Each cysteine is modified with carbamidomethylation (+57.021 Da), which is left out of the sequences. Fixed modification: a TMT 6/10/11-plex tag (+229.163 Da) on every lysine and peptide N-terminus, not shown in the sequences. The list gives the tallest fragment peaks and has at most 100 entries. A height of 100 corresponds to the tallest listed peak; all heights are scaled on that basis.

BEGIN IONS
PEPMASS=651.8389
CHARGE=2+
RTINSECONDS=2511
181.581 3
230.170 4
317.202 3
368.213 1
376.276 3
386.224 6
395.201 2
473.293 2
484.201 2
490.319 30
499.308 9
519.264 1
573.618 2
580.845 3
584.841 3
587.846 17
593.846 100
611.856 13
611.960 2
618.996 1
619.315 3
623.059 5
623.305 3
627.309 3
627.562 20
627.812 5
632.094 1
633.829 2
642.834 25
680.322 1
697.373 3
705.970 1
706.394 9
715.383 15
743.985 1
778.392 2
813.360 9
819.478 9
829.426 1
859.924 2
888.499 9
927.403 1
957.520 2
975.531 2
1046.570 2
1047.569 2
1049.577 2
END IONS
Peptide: SS[Phospho]ITDNK
How sure: 98%
Chemical formula: C46[13C]8H94N11[15N]2O21P
Monoisotopic mass: 1301.6634 Da
Error: -0.1 ppm
Explained intensity: 40%
Backbone bonds with an ion: 5 of 6
From protein: GYF domain-containing protein (PF3D7_0604500, C6KSP3)
Protein positions: 860-866
Species: Plasmodium falciparum
Order not shown by the fragments: T4-D5
Labelled peaks: 376.276 = y1+; 490.319 = y2+; 706.394 = y4+; 819.478 = y5+; 317.202 = b1+; 484.201 = b2+; 813.360 = b5+; 927.403 = b6+; 473.293 = y2-NH3+; 888.499 = y6-H3PO4+; 386.224 = b2-H3PO4+; 499.308 = b3-H3PO4+; 680.322 = b4-H2O+; 715.383 = b5-H3PO4+; 829.426 = b6-H3PO4+; 642.834 = precursor-H2O++; 230.170 = tag ion

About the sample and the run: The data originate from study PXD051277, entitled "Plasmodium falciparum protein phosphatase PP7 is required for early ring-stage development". The biological material was derived from Plasmodium falciparum 3D7. Sample conditions: strain: 3D7 DiCre PP7-HA:loxP; material: schizonts (saponin-lysed parasite pellet); medium: RPMI 1640 with Albumax II in human erythrocytes; extract: SMOAC phosphopeptide enrichment, basic reversed-phase fractionation; tmt channels: vehicle (DMSO) vs rapamycin-induced PP7 disruption, 5 each; fraction: fraction 4. The sample was digested using trypsin. Acquisition: CID on Orbitrap Eclipse.